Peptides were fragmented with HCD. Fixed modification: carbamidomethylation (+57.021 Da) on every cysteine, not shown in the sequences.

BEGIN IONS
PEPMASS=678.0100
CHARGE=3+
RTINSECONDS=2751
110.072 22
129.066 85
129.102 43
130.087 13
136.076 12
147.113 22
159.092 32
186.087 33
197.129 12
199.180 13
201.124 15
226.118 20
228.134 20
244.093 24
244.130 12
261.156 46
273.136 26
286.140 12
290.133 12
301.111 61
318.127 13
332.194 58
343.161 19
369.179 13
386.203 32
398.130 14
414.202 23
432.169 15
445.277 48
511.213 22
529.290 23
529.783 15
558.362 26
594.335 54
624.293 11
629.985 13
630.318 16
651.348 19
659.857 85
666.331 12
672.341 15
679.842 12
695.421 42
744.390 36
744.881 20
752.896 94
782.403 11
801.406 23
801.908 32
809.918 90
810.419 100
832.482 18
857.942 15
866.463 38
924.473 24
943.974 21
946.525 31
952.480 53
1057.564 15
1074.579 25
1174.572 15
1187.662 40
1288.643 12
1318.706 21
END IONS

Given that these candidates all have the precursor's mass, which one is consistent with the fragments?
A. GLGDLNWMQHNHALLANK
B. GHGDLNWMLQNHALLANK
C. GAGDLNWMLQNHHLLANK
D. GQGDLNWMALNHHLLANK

C
b and y ions with a match: 7 for A, 5 for B, 21 for C and 9 for D.

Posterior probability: 0.99
Marked peaks: immonium H = 110.072; b2 = 129.066; y1-18 = 129.102; y1-17 = 130.087; y1 = 147.113; immonium W = 159.092; b3 = 186.087; internal LN = 228.134; internal AGD = 244.093; y2-17 = 244.130; y2 = 261.156; internal GDL = 286.140; internal WM-28 = 290.133; b4 = 301.111; internal WM = 318.127; y3 = 332.194; internal DLN = 343.161; a5 = 386.203; b5 = 414.202; internal NWM = 432.169; y4 = 445.277; b6-17 = 511.213; y5 = 558.362; y10(2+) = 594.335; y11-17(2+) = 651.348; y11(2+) = 659.857; precursor-17(3+) = 672.341; y6 = 695.421; y12-17(2+) = 744.390; y12(2+) = 752.896; y13-17(2+) = 801.406; y13-17(2+)+i = 801.908; y13(2+) = 809.918; y13(2+)+i = 810.419; y7 = 832.482; y14-17(2+) = 857.942; y14(2+) = 866.463; y16-17(2+) = 943.974; y8 = 946.525; y16(2+) = 952.480; y9-17 = 1057.564; y9 = 1074.579; y10 = 1187.662; y11 = 1318.706